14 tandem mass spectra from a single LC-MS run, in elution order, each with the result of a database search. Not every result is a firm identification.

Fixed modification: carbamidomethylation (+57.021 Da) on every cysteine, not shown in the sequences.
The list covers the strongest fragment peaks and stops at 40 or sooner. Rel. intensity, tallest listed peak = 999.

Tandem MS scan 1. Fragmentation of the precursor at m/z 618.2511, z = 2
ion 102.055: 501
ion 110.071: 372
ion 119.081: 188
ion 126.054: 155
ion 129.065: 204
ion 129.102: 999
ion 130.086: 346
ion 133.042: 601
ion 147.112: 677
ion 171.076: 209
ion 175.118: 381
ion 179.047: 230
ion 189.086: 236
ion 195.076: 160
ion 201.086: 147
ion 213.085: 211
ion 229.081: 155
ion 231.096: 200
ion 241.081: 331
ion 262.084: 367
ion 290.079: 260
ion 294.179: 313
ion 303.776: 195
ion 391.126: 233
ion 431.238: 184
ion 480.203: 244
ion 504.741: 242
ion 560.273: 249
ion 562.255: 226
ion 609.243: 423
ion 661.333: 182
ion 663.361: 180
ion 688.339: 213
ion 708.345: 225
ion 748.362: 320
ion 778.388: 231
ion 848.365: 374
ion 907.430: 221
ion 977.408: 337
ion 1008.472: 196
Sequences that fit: {"EEECQEHFK": "99%"}
Fragment matches:
y1+: 147.11
y2+: 294.18
y3+: 431.24
y4+: 560.27
y5+: 688.34
y6+: 848.37
y7+: 977.41
y1-H2O+: 129.10
y1-NH3+: 130.09
y7-H2O++: 480.20
b2-H2O+: 241.08
a1+: 102.06
a2+: 231.10
precursor-H2O++: 609.24
internal EC-CO: 262.08
internal EC: 290.08
Imm-H: 110.07
Imm-C(cam): 133.04

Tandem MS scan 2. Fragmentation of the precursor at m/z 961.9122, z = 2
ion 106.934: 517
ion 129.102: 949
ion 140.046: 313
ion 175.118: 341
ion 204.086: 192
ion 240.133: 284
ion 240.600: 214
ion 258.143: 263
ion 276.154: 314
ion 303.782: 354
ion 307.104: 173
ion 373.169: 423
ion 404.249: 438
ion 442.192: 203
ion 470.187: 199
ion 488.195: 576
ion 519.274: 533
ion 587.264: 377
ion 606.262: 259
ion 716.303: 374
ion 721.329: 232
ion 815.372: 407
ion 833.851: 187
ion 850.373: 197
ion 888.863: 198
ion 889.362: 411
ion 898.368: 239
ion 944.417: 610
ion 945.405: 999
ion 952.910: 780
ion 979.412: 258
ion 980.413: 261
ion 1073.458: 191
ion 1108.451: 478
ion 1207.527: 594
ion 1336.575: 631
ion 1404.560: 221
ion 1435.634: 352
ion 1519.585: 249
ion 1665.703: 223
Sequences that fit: no peptide assigned

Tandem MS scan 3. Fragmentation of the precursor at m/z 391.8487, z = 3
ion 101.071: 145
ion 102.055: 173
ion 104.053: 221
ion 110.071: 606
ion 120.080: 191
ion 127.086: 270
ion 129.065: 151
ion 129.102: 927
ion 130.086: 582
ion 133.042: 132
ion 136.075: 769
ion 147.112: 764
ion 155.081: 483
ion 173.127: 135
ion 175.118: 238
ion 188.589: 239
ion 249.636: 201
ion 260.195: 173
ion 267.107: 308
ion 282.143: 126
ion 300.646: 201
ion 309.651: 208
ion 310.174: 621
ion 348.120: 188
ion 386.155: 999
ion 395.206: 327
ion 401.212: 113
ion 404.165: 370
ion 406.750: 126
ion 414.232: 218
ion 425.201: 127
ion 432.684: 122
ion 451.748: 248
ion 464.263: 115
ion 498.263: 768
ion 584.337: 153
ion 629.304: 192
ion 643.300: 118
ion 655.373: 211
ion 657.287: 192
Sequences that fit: {"HEHITMDYK": "99%"}
Fragment matches:
y1+: 147.11
y2+: 310.17
y3+: 425.20
y5+: 657.29
b2+: 267.11
b3+: 404.17
b5++: 309.65
b7++: 432.68
y1-H2O+: 129.10
y1-NH3+: 130.09
b3-H2O+: 386.16
b5-H2O++: 300.65
internal TMD: 348.12
Imm-E: 102.06
Imm-M: 104.05
Imm-H: 110.07
Imm-Y: 136.08

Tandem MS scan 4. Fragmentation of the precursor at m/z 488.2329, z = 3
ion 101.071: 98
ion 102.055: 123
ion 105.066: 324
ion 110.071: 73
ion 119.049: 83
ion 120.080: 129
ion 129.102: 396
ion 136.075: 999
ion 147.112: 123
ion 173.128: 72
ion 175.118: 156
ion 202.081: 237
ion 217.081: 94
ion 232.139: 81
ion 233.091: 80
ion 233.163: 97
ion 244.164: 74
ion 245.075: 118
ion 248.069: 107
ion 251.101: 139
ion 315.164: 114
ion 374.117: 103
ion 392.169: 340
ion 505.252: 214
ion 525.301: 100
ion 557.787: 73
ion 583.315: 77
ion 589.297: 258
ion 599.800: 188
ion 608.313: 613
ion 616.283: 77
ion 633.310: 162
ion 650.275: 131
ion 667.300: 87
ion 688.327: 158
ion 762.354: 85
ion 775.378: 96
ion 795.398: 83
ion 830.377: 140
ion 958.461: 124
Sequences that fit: {"QMARN[Deamidated]VEIEDEK": "40%", "Q[Deamidated]MARNVEIEDEK": "15%"}
These differ only in where the modification sits.
Fragment matches (top candidate):
y1+: 147.11
y5+: 633.31
y6+: 762.35
b7+: 830.38
y1-H2O+: 129.10
y5-NH3+: 616.28
b11-NH3++: 650.28
a1+: 101.07
Imm-E: 102.06

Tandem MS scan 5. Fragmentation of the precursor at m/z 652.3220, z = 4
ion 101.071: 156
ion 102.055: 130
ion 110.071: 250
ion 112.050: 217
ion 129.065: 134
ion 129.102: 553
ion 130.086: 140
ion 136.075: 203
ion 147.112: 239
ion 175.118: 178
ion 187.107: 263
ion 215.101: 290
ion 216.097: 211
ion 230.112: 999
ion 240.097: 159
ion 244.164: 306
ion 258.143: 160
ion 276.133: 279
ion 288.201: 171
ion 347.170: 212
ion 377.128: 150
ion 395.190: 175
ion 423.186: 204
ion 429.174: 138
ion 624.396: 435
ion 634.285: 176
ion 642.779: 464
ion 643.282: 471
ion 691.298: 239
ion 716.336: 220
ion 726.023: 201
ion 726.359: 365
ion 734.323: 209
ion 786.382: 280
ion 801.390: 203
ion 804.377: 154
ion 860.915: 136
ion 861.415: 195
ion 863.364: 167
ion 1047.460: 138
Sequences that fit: {"VDSQPEKTPEVHEEKAPEAEVEK via the M+1 peak": "60%"}
Fragment matches:
y1+: 147.11
y7+: 801.39
y15++: 860.92
y19+++: 726.02
b2+: 215.10
y1-H2O+: 129.10
y1-NH3+: 130.09
y2-H2O+: 258.14
a2+: 187.11
Imm-Q: 101.07
Imm-E: 102.06
Imm-H: 110.07
y19+++ isotope: 726.36
y15++ isotope: 861.42

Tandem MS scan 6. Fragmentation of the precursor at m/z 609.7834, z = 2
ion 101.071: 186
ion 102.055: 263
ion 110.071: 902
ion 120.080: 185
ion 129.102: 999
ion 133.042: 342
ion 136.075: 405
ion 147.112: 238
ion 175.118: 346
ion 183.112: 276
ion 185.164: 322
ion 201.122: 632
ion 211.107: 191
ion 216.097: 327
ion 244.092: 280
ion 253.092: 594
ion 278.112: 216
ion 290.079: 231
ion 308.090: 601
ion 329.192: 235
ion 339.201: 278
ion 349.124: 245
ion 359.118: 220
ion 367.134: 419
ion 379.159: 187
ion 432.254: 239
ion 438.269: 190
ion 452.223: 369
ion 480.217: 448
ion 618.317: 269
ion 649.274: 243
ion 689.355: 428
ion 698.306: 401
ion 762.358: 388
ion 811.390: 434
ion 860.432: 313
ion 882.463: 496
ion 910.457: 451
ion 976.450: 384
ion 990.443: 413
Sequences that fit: {"EVDGEAADLSGR": "90%"}
Fragment matches:
y1+: 175.12
y4+: 432.25
y6+: 618.32
y7+: 689.36
y10+: 990.44
b2-H2O+: 211.11
a1+: 102.06
a2+: 201.12

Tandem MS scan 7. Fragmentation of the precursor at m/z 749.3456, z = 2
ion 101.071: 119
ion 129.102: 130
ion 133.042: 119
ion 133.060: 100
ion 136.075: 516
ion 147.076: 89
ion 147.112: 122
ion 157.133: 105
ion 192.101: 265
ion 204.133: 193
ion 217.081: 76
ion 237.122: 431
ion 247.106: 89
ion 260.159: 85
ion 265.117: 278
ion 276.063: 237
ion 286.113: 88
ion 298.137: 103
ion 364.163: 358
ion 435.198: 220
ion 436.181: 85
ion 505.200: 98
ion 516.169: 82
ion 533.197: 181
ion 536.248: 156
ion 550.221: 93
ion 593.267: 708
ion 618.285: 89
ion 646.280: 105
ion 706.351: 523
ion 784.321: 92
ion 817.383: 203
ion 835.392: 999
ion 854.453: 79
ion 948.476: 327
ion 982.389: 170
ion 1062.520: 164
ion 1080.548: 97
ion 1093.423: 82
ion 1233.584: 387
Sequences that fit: {"YTGNNIELGTACGK": "90%"}
Fragment matches:
y1+: 147.11
y2+: 204.13
y3+: 364.16
y4+: 435.20
y5+: 536.25
y6+: 593.27
y7+: 706.35
y8+: 835.39
y9+: 948.48
y10+: 1062.52
y12+: 1233.58
b2+: 265.12
b4+: 436.18
b5+: 550.22
y1-H2O+: 129.10
y8-H2O+: 817.38
b2-H2O+: 247.11
b5-NH3+: 533.20
b6-NH3+: 646.28
a2+: 237.12
internal GNN: 286.11
Imm-C(cam): 133.04
Imm-Y: 136.08

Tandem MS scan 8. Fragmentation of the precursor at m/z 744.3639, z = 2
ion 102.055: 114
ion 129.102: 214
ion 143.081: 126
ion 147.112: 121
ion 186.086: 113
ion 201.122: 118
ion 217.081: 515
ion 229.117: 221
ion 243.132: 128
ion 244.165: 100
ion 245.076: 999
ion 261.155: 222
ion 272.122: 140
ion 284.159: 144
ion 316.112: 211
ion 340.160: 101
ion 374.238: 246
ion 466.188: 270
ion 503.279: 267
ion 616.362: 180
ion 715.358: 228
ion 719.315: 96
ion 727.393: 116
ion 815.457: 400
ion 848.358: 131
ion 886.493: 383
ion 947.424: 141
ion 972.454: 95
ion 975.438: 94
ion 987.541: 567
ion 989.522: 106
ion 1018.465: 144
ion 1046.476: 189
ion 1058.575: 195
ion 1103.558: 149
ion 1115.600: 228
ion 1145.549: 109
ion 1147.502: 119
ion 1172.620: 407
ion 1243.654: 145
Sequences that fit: {"DEAGGATAAQLELNK": "99%"}
Fragment matches:
y1+: 147.11
y2+: 261.16
y3+: 374.24
y4+: 503.28
y5+: 616.36
y7+: 815.46
y8+: 886.49
y9+: 987.54
y10+: 1058.58
y11+: 1115.60
y12+: 1172.62
y13+: 1243.65
b2+: 245.08
b3+: 316.11
y1-H2O+: 129.10
y6-NH3+: 727.39
a2+: 217.08
internal AA: 143.08
internal AGG: 186.09
internal LE: 243.13
Imm-E: 102.06

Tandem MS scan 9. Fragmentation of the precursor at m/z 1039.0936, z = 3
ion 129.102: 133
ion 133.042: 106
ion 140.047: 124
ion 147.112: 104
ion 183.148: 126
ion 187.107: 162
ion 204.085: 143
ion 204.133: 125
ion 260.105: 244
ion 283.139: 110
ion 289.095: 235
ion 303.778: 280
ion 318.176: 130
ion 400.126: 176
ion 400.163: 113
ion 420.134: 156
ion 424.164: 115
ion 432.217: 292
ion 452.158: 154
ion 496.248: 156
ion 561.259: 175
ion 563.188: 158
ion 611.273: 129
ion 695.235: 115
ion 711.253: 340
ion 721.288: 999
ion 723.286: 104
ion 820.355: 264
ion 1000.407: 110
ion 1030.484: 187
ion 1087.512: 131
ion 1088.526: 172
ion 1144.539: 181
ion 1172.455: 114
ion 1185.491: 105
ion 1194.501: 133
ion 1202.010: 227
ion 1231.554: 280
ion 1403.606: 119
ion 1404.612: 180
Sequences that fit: {"MQCAGYPGQGGVDTCQGDSGGPLVCENNGK via the M+2 peak": "95%"}
Fragment matches:
y1+: 147.11
y2+: 204.13
y3+: 318.18
y4+: 432.22
y5+: 561.26
y6+: 721.29
y7+: 820.36
y9+: 1030.48
y10+: 1087.51
y11+: 1144.54
y12+: 1231.55
y14+: 1403.61
y24++: 1202.01
b2+: 260.11
b3+: 420.13
b6+: 711.25
y1-H2O+: 129.10
y2-NH3+: 187.11
internal PGQ: 283.14
internal QC: 289.10
internal CAGY: 452.16
internal PGQGGV: 496.25
Imm-C(cam): 133.04
y14+ isotope: 1404.61

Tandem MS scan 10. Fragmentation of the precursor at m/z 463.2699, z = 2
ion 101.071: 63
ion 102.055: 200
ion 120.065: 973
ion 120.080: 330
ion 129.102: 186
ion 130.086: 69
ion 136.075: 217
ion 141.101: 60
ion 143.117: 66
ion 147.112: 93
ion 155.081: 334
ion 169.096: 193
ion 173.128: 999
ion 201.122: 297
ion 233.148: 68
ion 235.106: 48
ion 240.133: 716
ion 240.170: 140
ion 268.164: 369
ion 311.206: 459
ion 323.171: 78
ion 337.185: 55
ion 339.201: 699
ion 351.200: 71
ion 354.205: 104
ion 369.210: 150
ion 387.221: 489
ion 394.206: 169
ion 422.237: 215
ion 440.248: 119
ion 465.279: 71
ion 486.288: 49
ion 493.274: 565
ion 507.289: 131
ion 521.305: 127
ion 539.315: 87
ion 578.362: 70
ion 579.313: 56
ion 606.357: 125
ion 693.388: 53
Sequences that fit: {"TVPAAVPGIT": "99%"}
Fragment matches:
y1+: 120.07
y2+: 233.15
y4+: 387.22
y5+: 486.29
b2+: 201.12
b4+: 369.21
b5+: 440.25
b6+: 539.32
b8+: 693.39
y1-H2O+: 102.06
b4-H2O+: 351.20
b5-H2O+: 422.24
b6-H2O+: 521.31
a2+: 173.13
internal PA-CO: 141.10
internal PG: 155.08
internal PA: 169.10
internal PAA: 240.13
internal VPA: 268.16
internal VPAA: 339.20
internal PAAVPG: 493.27

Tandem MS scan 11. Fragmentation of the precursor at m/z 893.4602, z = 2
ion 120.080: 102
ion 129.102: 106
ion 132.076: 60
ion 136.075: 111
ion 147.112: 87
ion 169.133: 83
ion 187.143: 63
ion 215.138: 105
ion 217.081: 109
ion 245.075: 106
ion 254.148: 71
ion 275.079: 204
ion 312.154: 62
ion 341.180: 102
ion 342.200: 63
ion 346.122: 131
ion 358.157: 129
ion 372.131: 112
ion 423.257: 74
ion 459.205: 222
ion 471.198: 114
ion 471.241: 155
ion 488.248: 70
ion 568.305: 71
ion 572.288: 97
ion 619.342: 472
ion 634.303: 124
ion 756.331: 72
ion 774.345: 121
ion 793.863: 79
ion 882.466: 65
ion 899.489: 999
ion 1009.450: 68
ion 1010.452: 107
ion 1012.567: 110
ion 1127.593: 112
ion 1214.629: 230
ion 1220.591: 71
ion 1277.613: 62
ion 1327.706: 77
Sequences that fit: {"LTDELSDIPAAASGIANK": "90%"}
Fragment matches:
y1+: 147.11
y10+: 899.49
y11+: 1012.57
y12+: 1127.59
y13+: 1214.63
y14+: 1327.71
b2+: 215.14
b4+: 459.21
b5+: 572.29
b7+: 774.35
y1-H2O+: 129.10
y10-NH3+: 882.47
b3-H2O+: 312.15
b7-H2O+: 756.33
a2+: 187.14
internal TD: 217.08
internal DE: 245.08
internal TDE: 346.12
internal DEL: 358.16

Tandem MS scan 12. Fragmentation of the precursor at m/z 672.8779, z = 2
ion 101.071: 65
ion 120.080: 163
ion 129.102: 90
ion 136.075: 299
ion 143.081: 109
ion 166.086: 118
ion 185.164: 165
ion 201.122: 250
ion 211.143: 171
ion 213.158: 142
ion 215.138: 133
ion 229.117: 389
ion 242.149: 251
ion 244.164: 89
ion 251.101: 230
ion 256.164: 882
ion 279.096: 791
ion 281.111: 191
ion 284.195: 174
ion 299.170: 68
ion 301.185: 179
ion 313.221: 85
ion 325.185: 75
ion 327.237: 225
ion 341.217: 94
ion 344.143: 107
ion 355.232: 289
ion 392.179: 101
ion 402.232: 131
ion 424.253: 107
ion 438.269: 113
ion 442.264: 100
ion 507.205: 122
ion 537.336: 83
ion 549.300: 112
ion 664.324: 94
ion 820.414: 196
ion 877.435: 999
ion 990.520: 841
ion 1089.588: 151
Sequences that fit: {"AALVLGGVDFTGPK": "99%"}
Fragment matches:
y2+: 244.16
y3+: 301.19
y4+: 402.23
y5+: 549.30
y6+: 664.32
y8+: 820.41
y9+: 877.44
y10+: 990.52
y11+: 1089.59
b2+: 143.08
b3+: 256.16
b4+: 355.23
y1-H2O+: 129.10
a4+: 327.24
internal LV-CO: 185.16
internal LV: 213.16
internal ALV: 284.20
Imm-F: 120.08

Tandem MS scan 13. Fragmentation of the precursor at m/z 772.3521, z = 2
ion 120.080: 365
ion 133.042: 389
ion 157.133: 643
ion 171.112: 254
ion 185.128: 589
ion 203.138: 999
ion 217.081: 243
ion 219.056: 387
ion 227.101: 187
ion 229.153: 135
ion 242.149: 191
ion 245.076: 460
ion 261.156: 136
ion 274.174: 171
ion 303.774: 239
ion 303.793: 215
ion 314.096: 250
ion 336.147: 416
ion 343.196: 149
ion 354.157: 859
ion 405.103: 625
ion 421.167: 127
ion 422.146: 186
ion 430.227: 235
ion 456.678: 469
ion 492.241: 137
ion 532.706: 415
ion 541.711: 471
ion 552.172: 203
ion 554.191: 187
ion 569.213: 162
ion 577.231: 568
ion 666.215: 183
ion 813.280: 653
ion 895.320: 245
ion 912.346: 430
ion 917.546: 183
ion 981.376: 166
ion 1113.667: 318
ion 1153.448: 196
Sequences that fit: {"DECFNFVSTAVALA": "99%"}
Fragment matches:
y2+: 203.14
y3+: 274.17
b2+: 245.08
b3+: 405.10
b4+: 552.17
b5+: 666.22
b6+: 813.28
b7+: 912.35
y2-H2O+: 185.13
b7-NH3+: 895.32
b8-H2O+: 981.38
b10-H2O+: 1153.45
a2+: 217.08
internal AVA: 242.15
internal TAVA: 343.20
internal CFN: 422.15
internal CFNF: 569.21
Imm-F: 120.08
Imm-C(cam): 133.04

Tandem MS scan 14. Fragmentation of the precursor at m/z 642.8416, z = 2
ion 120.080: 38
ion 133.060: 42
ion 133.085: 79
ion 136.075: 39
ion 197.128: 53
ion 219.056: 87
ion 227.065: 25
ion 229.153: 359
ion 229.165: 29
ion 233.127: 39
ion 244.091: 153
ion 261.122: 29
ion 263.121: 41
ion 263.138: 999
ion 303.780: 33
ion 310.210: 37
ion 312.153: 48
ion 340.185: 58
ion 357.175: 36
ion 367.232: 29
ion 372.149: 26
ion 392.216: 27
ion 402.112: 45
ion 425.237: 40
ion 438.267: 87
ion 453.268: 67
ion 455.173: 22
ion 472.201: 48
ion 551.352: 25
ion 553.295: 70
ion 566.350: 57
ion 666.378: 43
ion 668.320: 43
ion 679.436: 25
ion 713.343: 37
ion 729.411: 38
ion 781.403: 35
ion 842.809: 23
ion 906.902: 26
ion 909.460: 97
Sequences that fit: {"DQIDPVLGAIPF": "99%"}
Fragment matches:
y2+: 263.14
b2+: 244.09
b3+: 357.18
b4+: 472.20
b6+: 668.32
b7+: 781.40
b9+: 909.46
b2-NH3+: 227.07
b4-NH3+: 455.17
internal PV: 197.13
internal PVL: 310.21
internal DPV: 312.15
internal PVLG: 367.23
internal IDPV: 425.24
internal PVLGA: 438.27
internal PVLGAI: 551.35
Imm-F: 120.08

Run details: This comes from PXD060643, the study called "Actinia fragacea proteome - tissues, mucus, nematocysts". The specimen is from Actinia fragacea. Conditions of this sample: extract: SDT buffer protein extract, trypsin digest. Proteins were subjected to digestion with trypsin. Instrument: Q Exactive HF; fragmentation: HCD.